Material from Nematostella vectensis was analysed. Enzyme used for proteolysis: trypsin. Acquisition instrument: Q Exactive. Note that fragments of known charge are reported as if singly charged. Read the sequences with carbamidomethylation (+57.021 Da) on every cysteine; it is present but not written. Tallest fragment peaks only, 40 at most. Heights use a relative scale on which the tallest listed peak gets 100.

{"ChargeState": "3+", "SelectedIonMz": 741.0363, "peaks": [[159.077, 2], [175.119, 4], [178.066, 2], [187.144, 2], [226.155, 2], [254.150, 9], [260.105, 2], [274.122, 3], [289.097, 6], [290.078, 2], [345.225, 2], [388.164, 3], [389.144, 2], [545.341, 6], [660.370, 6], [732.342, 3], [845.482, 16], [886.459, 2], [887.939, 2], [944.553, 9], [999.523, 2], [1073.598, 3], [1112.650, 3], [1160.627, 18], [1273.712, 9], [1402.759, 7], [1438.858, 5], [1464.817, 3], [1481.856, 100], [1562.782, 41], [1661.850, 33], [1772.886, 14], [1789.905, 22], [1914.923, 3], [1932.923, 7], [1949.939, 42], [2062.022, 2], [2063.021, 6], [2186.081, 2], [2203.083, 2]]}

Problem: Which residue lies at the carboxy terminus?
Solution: R, arginine.

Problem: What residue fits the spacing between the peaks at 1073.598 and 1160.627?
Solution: Delta = 87.029; match: serine (S) (residue mass 87.032).

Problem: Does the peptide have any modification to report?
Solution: None to report.

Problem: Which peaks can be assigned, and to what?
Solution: 175.119 y1, 345.225 y3, 545.341 y5, 660.370 y6, 845.482 y8, 944.553 y9, 1073.598 y10, 1160.627 y11, 1273.712 y12, 1402.759 y13, 1562.782 y14, 1661.850 y15, 1789.905 y16, 1949.939 y17, 2063.021 y18, 159.077 b2, 1772.886 y16-NH3, 886.459 y16-H2O++, 1932.923 y17-NH3, 254.150 b3-H2O, 260.105 int VC, 274.122 int LC, 289.097 int CQ, 388.164 int CQV

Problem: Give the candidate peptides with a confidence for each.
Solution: GTLCQVCEISEVGKDSIGLR, 99%

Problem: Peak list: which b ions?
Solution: b2.

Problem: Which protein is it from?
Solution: Coatomer subunit alpha (NEMVEDRAFT_v1g187173, A7S9A4), residues 1198 to 1217.

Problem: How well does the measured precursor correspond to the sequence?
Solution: The calculated value is m/z 741.0366, and the resulting error is -0.4 ppm.